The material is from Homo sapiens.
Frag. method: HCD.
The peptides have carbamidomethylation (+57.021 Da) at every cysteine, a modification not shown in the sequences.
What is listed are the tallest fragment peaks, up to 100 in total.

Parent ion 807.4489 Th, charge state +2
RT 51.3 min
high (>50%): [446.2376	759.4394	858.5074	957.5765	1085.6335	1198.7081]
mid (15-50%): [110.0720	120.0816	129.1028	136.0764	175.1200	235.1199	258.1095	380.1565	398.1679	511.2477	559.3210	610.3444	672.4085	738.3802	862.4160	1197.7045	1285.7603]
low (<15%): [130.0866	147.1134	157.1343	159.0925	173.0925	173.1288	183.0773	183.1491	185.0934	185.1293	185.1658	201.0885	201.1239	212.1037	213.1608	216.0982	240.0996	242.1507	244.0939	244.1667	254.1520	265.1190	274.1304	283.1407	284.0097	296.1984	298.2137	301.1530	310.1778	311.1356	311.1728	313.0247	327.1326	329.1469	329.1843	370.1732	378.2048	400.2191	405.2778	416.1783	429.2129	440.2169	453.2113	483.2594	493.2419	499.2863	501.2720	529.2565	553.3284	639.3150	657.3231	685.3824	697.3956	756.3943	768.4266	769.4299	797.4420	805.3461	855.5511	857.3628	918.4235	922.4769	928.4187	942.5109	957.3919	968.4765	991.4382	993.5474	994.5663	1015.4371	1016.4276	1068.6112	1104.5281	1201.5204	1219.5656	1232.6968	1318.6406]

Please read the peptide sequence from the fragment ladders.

Precursor: m/z 807.4489; charge: 2+; neutral mass: 1612.883 Da.

Start at 19.018 (water plus a proton) and follow the y series from the C-terminus:
y1 175.1200: +156.1022 = R
y ion 446.2376: +271.1176 = tentatively D + R, order unknown
y ion 559.3210: +113.0834 = L/I
y ion 672.4085: +113.0875 = L/I
y ion 759.4394: +87.0309 = S
y ion 858.5074: +99.0680 = V
y ion 957.5765: +99.0691 = V
y ion 1085.6335: +128.0570 = Q
y ion 1198.7081: +113.0746 = L/I
Step from the final y ion to the whole peptide (MH+): 415.18 = an unresolved gap

The b-ion series, read from the N-terminus, with a start of 1.007 (one proton):
b2 201.0885: +200.0812 = tentatively A + E, order unknown
b3 258.1095: +57.0210 = G
b4 329.1469: +71.0374 = A
b5 416.1783: +87.0314 = S
b6 529.2565: +113.0782 = L/I
b7 657.3231: +128.0666 = Q
b8 756.3943: +99.0712 = V

Partial sequence: [200.0812 Da]GASLQVVSLL[271.1176 Da]R. I and L are not distinguished.

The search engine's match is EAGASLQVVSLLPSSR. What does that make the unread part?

200.0812 = EA (calculated 200.080)
271.1176 = PSS (calculated 271.117)
Its calculated mass is 1612.878 Da, and the precursor gives 1612.883.

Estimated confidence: secure, 99%
Fragment assignments: 173.0925 [a2], 173.1288 [internal SL-CO], 175.1200 [y1], 183.0773 [b2-H2O], 185.0934 [internal PS], 201.0885 [b2], 201.1239 [internal SL], 216.0982 [internal GAS], 240.0996 [b3-H2O], 242.1507 [internal LQ], 258.1095 [b3], 301.1530 [a4], 311.1356 [b4-H2O], 311.1728 [internal SLQ-H2O], 329.1469 [b4], 329.1843 [internal SLQ], 398.1679 [b5-H2O], 400.2191 [internal ASLQ], 416.1783 [b5], 429.2129 [y4-NH3], 446.2376 [y4], 501.2720 [a6], 511.2477 [b6-H2O], 529.2565 [b6], 559.3210 [y5], 639.3150 [b7-H2O], 657.3231 [b7], 672.4085 [y6], 738.3802 [b8-H2O], 756.3943 [b8], 759.4394 [y7], 858.5074 [y8], 957.5765 [y9], 1068.6112 [y10-NH3], 1085.6335 [y10], 1198.7081 [y11], 1285.7603 [y12]